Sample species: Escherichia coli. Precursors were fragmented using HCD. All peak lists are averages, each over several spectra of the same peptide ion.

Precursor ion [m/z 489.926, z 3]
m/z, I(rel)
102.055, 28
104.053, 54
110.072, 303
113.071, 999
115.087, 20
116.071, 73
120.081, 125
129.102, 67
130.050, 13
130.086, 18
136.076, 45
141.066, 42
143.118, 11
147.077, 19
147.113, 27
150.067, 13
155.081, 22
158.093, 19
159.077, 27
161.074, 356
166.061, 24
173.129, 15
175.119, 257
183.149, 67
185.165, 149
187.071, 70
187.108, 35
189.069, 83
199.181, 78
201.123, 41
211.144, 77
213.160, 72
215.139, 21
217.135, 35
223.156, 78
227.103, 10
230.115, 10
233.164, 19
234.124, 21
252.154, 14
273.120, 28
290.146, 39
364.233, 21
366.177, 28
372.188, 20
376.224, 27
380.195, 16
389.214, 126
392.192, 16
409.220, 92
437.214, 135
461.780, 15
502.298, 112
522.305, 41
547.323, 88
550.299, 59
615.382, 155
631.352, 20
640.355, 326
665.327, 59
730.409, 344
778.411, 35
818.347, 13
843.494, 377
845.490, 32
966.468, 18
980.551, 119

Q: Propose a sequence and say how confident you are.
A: GMGELHLDIIVDR
ID confidence: 99%
Other contenders: none in contention

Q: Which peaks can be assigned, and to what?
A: 843.494 is y7, 161.074 is a2, 730.409 is y6, 640.355 is y11(2+), 110.072 is imm H, 175.119 is y1, 615.382 is y5, 185.165 is IV-CO internal, 437.214 is GELH internal, 389.214 is y3, 980.551 is y8, 502.298 is y4, 547.323 is y9(2+), 189.069 is b2, 213.160 is IV internal, 187.071 is GE internal, 104.053 is imm M, 290.146 is y2, 102.055 is imm E, 273.120 is y2-NH3, 366.177 is HLD internal, 159.077 is GE-CO internal, 364.233 is LHL internal, 372.188 is y3-NH3, 631.352 is y11-H2O(2+), 158.093 is y1-NH3, 966.468 is b9, 380.195 is ELH internal

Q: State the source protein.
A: Elongation factor G (fusA, P0A6M8), residues 460 to 472.

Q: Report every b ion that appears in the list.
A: b2 and b9.